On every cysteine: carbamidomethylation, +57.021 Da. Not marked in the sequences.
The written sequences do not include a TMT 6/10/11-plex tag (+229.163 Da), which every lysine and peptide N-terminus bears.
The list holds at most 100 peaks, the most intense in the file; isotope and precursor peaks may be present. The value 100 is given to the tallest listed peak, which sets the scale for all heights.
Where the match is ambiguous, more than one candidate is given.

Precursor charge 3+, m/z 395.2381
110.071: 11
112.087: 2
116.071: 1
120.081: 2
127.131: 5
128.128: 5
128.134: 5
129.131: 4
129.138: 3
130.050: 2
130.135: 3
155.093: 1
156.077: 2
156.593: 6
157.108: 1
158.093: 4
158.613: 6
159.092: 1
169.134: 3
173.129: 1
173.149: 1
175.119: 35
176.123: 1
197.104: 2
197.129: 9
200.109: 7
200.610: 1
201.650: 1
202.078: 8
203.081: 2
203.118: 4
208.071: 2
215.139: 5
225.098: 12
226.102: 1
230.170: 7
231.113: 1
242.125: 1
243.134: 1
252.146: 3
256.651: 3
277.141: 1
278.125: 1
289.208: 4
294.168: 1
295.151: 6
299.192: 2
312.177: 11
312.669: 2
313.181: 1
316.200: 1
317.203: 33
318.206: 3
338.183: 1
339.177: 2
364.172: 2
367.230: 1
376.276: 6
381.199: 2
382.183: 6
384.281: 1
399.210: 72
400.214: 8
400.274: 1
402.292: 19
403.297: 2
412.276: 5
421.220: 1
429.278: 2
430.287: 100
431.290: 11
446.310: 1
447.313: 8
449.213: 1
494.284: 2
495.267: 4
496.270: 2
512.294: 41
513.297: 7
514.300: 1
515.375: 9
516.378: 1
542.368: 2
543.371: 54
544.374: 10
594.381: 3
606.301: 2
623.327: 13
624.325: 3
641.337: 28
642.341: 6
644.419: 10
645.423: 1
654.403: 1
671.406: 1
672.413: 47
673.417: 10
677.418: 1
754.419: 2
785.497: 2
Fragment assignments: 175.119 -> y1; 312.177 -> y2; 156.593 -> y2++; 399.210 -> y3; 200.109 -> y3++; 512.294 -> y4; 256.651 -> y4++; 641.337 -> y5; 754.419 -> y6; 252.146 -> y6+++; 317.203 -> b1; 430.287 -> b2; 543.371 -> b3; 672.413 -> b4; 785.497 -> b5; 157.108 -> y1-H2O; 158.093 -> y1-NH3; 294.168 -> y2-H2O; 295.151 -> y2-NH3; 381.199 -> y3-H2O; 382.183 -> y3-NH3; 494.284 -> y4-H2O; 495.267 -> y4-NH3; 623.327 -> y5-H2O; 412.276 -> b2-H2O; 654.403 -> b4-H2O; 289.208 -> a1; 402.292 -> a2; 515.375 -> a3; 644.419 -> a4; 197.104 -> int SH-CO; 215.139 -> int LE-CO; 225.098 -> int SH; 243.134 -> int LE; 338.183 -> int ISH; 110.071 -> imm(H); 112.087 -> imm(R-NH3); 230.170 -> whole tag; 127.131 -> tag reporter; 128.128 -> tag reporter; 128.134 -> tag reporter; 129.131 -> tag reporter; 129.138 -> tag reporter; 130.135 -> tag reporter; 176.123 -> y1 isotope; 200.610 -> y3++ isotope; 226.102 -> int SH isotope; 313.181 -> y2 isotope; 318.206 -> b1 isotope; 400.214 -> y3 isotope; 403.297 -> a2 isotope; 431.290 -> b2 isotope; 496.270 -> y4-NH3 isotope; 513.297 -> y4 isotope; 514.300 -> y4 2nd isotope; 516.378 -> a3 isotope; 544.374 -> b3 isotope; 624.325 -> y5-H2O isotope; 642.341 -> y5 isotope; 645.423 -> a4 isotope; 673.417 -> b4 isotope
Candidates, best first: {"SLLEISHR": 0.99}
Elemental formula: C49[13C]4H91N14[15N]O15; Precursor error: +0.1 ppm; Intensity explained: 88%; Bonds covered: 7 of 7; Measured neutral mass: 1182.692 Da; Cleavage: one end was not made by the enzyme

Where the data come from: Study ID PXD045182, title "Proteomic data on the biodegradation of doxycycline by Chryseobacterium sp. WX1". Material from Chryseobacterium sp. P567 was analysed. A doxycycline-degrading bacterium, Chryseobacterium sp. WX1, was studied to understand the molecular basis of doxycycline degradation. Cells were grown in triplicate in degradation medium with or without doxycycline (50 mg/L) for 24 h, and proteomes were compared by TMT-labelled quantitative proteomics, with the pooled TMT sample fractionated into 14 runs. Conditions of this sample: strain: WX1; material: cells; time: 24 h; medium: doxycycline degradation medium. Digestion enzyme: trypsin. Note that the data were acquired on Orbitrap Exploris 480 with HCD fragmentation.